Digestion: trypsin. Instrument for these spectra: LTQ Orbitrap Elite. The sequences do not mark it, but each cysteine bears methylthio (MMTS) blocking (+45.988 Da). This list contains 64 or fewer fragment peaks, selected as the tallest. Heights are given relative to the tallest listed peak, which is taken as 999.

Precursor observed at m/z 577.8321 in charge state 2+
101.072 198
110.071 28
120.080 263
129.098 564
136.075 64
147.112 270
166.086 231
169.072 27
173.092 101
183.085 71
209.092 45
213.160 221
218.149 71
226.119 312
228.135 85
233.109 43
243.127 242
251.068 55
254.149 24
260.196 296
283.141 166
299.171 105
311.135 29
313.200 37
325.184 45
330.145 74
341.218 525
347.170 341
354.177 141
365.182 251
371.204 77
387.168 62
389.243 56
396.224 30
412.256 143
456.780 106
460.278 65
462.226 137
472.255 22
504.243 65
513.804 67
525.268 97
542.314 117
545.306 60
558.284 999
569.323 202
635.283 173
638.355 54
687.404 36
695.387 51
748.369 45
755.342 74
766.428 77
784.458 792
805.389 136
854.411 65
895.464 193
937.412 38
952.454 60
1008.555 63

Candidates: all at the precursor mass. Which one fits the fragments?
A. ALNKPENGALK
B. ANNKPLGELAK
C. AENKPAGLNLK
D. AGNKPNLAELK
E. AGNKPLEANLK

The answer is D.

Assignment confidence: 99%
Peak identities: 784.458 -> y(7); 226.119 -> b(5)-17^2; 260.196 -> y(2); 147.112 -> y(1); 569.323 -> p-17^2; 101.072 -> a(2); 895.464 -> b(9); 283.141 -> b(6)-17^2; 354.177 -> b(4)-17; 542.314 -> y(10)^2; 456.780 -> y(8)^2; 299.171 -> internal-NLA; 525.268 -> internal-PNLAE; 766.428 -> b(8); 371.204 -> b(4); 513.804 -> y(9)^2; 460.278 -> y(4); 1008.555 -> b(10); 389.243 -> y(3); 638.355 -> internal-PNLAEL; 695.387 -> b(7); 687.404 -> y(6); 396.224 -> internal-PNLA